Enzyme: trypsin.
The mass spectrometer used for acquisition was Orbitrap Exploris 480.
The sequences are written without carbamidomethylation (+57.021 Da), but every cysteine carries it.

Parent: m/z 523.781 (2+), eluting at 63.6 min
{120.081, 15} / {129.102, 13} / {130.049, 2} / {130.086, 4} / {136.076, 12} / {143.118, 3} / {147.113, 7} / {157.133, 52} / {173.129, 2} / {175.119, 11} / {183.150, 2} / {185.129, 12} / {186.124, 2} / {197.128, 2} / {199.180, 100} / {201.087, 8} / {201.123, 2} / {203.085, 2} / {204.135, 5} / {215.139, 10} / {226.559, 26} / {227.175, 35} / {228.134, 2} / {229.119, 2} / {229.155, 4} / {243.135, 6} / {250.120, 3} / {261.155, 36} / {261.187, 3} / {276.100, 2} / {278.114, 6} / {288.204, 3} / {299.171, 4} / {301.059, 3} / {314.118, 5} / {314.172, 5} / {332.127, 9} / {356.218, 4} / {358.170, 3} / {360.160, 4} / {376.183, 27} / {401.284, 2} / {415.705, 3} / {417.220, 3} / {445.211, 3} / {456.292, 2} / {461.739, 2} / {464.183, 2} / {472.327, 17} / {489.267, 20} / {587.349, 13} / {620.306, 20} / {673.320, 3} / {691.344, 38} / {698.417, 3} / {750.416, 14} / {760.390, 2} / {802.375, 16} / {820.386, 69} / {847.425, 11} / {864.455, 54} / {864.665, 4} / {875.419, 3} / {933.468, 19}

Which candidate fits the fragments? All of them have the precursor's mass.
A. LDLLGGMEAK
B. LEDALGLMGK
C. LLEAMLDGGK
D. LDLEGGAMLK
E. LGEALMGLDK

C, sequence LLEAMLDGGK.

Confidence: 99%
Peak labels:
| m/z | ion |
|---|---|
| 199.18 | a(2) |
| 820.39 | y(8) |
| 691.34 | y(7) |
| 261.16 | y(3) |
| 227.18 | b(2) |
| 376.18 | y(4) |
| 489.27 | y(5) |
| 620.31 | y(6) |
| 933.47 | y(9) |
| 802.38 | y(8)-H2O |
| 129.10 | y(1)-H2O |
| 215.14 | int LE-CO |
| 332.13 | int EAM |
| 201.09 | int EA |
| 147.11 | y(1) |
| 243.14 | int LE |
| 204.14 | y(2) |
| 314.12 | int EAM-H2O |
| 314.17 | int LEA |
| 356.22 | b(3) |
| 360.16 | int MLD |
| 130.09 | y(1)-NH3 |
| 445.21 | int LEAM |
| 358.17 | y(4)-H2O |
| 201.12 | int LD-CO |
| 203.09 | int AM |
| 186.12 | y(2)-H2O |
| 229.12 | int LD |